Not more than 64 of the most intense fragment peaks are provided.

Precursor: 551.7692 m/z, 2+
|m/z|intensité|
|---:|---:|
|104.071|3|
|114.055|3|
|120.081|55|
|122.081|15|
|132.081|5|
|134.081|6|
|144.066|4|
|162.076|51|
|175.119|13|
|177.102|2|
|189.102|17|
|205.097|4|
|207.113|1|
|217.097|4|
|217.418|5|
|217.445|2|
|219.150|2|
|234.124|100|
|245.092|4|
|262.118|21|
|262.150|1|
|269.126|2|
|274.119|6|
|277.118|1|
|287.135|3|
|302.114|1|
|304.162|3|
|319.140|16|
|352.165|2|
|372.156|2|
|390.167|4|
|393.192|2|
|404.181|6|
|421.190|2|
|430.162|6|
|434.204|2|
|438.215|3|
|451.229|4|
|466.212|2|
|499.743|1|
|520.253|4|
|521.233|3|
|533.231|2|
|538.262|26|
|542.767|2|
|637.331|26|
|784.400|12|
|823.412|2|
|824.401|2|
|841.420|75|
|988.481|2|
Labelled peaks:
175.119 y1 +R
304.162 y2 +E
451.229 y3 +F
538.262 y4 +S
637.331 y5 +V
784.400 y6 +F
841.420 y7 +G
988.481 y8 +F
262.118 b2 +[Carbamidomethyl]-GF
319.140 b3 +G
466.212 b4 +F
287.135 y2-NH3
434.204 y3-NH3
520.253 y4-H2O
521.233 y4-NH3
823.412 y7-H2O
824.401 y7-NH3
234.124 a2
438.215 a4
542.767 prec-H2O(2+)
177.102 internal FG-CO
205.097 internal FG
277.118 internal FE
352.165 internal FGF
120.081 immonium F
Best candidate: [Carbamidomethyl]-GFGFVSFER - 0.80 / something unlisted - 0.20

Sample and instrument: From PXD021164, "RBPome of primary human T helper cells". This one is from Homo sapiens. The study maps RNA-binding proteins (the RBPome) of primary T helper cells by UV crosslinking followed by oligo-dT RNA interactome capture and orthogonal organic phase separation. This human RNA interactome capture subset compares UV-crosslinked with non-crosslinked CD4+ T cell blasts cultured under TH0 conditions from separate donors, plus one induced regulatory T cell sample. Sample conditions: material: CD4+ T helper cells (TH0 culture); treatment: UV crosslinking; extract: oligo-dT RNA interactome capture eluate, RNase treated. The peptides result from digestion with trypsin. Spectra from Q Exactive HF, fragmentation method HCD.